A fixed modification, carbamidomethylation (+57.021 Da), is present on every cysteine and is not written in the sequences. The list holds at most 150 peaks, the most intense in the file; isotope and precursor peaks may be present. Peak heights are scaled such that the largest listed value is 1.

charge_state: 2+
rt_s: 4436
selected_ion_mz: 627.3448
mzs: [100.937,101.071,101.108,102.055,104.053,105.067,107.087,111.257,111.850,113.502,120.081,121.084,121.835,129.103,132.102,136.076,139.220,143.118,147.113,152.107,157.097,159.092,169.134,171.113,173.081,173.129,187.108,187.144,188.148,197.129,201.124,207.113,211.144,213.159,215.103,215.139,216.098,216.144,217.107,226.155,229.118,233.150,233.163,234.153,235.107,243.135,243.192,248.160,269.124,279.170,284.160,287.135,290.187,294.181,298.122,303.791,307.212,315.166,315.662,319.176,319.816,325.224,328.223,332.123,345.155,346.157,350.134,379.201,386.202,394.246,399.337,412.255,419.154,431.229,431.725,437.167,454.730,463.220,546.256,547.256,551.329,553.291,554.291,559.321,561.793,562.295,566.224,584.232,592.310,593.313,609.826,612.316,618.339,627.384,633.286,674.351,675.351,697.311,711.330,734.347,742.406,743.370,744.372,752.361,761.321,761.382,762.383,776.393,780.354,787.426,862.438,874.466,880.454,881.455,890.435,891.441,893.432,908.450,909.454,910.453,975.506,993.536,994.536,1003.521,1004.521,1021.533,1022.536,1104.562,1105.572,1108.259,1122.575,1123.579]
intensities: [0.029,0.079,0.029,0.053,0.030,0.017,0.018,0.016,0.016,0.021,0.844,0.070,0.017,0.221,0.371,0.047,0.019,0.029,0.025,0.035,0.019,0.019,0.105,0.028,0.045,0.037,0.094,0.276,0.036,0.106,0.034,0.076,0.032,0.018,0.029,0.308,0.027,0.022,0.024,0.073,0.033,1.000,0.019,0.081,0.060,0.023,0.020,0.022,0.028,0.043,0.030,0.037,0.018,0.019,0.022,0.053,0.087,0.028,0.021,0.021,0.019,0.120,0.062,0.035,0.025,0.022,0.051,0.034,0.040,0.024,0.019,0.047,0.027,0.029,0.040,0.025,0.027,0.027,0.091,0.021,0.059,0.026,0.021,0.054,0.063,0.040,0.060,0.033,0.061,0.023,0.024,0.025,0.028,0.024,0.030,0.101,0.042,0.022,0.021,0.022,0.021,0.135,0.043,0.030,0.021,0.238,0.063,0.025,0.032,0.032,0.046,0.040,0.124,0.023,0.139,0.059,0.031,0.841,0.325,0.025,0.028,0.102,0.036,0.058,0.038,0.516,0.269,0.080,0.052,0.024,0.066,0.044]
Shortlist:
* KPVSFDSFLTL (0.99)
PTMs: none | Calculated monoisotopic mass: 1252.6703 Da | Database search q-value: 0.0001 | Protein match: Myosin light chain 3, skeletal muscle isoform-like (LOC116306322, A0A6P8IYH4) | Measured neutral mass: 1252.675 Da | Order not fixed by the main ion series: K1-P2
Matched peaks: 132.102 is y1, 233.150 is y2, 226.155 is b2, 325.224 is b3, 412.255 is b4, 559.321 is b5, 674.351 is b6, 761.382 is b7, 908.450 is b8, 454.730 is b8^2, 1021.533 is b9, 1122.575 is b10, 561.793 is b10^2, 215.139 is y2-H2O, 328.223 is y3-H2O, 307.212 is b3-H2O, 394.246 is b4-H2O, 743.370 is b7-H2O, 890.435 is b8-H2O, 1003.521 is b9-H2O, 1104.562 is b10-H2O, 101.108 is a1, 880.454 is a8, 993.536 is a9, 618.339 is parent-H2O^2, 169.134 is int(PV-CO), 187.108 is int(VS), 197.129 is int(PV), 207.113 is int(SF-CO), 235.107 is int(SF), 284.160 is int(PVS), 332.123 is int(SFD-H2O), 350.134 is int(SFD), 431.229 is int(PVSF), 437.167 is int(SFDS), 463.220 is int(DSFL), 546.256 is int(PVSFD), 633.286 is int(PVSFDS), 120.081 is imm F, 121.084 is imm F iso1, 216.144 is y2-H2O iso1, 234.153 is y2 iso1, 547.256 is int(PVSFD) iso1, 562.295 is b10^2 iso1, 675.351 is b6 iso1, 744.372 is b7-H2O iso1, 762.383 is b7 iso1, 881.455 is a8 iso1, 891.441 is b8-H2O iso1, 909.454 is b8 iso1, 910.453 is b8 iso2, 994.536 is a9 iso1, 1004.521 is b9-H2O iso1, 1022.536 is b9 iso1, 1105.572 is b10-H2O iso1, 1123.579 is b10 iso1

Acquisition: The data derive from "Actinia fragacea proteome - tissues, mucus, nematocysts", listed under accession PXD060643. Sample origin: Actinia fragacea. Experimental condition: extract: SDT buffer protein extract, trypsin digest. For digestion, trypsin was used. MS/MS on Q Exactive HF, fragmentation by HCD.